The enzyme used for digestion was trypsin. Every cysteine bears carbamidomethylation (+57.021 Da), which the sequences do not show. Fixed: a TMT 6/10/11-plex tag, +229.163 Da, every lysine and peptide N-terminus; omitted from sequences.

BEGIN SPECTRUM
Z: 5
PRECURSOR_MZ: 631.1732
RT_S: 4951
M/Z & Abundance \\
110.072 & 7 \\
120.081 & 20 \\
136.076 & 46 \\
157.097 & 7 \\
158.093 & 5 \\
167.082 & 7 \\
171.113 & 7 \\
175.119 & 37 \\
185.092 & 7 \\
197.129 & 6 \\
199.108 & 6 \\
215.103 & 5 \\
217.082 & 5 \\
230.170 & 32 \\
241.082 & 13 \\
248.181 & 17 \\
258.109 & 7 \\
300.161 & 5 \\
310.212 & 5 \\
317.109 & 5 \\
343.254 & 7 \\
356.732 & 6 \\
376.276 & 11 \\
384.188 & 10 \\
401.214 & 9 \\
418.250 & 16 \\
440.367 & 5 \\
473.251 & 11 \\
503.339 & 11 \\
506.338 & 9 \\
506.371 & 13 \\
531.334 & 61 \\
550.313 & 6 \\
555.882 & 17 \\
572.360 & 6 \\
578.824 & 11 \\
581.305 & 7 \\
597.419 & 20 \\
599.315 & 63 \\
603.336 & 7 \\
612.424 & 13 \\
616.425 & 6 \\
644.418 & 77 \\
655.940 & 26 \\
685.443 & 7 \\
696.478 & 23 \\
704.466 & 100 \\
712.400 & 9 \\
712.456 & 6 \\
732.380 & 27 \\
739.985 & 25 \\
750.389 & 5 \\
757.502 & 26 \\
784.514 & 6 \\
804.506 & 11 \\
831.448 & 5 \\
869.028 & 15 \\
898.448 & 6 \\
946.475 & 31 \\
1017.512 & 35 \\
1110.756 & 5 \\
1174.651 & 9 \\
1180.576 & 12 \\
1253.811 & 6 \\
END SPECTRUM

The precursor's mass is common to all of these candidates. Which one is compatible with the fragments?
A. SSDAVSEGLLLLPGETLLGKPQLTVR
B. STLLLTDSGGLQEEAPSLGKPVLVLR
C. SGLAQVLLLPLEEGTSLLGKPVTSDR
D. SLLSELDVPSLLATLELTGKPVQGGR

Candidate B. How many b and y ions does each candidate match? 1 for A, 15 for B, 1 for C and 1 for D.

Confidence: very strong
Peak annotations: 157.097 is internal-PS-CO, 158.093 is y1-NH3, 167.082 is internal-PS-H2O, 171.113 is internal-GL, 175.119 is y1, 185.092 is internal-PS, 197.129 is internal-PV, 217.082 is internal-TD, 230.170 is cleaved tag, 258.109 is internal-QE, 310.212 is internal-PVL, 317.109 is internal-DSGG, 418.250 is b2, 503.339 is a3, 531.334 is b3, 555.882 is y8^2, 612.424 is y9^2, 616.425 is a4, 644.418 is b4, 655.940 is y10^2, 696.478 is y6, 704.466 is y11^2, 712.456 is internal-PSLGK, 739.985 is y12^2, 757.502 is b5, 804.506 is y13^2, 869.028 is y14^2, 1110.756 is y8, 1174.651 is b10
Probable co-eluting peptide: LMEEVDAYIPTPER, 3+, precursor 631.33. Ions: 401.214 is y3, 599.315 is y5, 603.336 is b3, 712.400 is y6, 732.380 is b4, 831.448 is b5, 946.475 is b6, 1017.512 is b7, 1180.576 is b8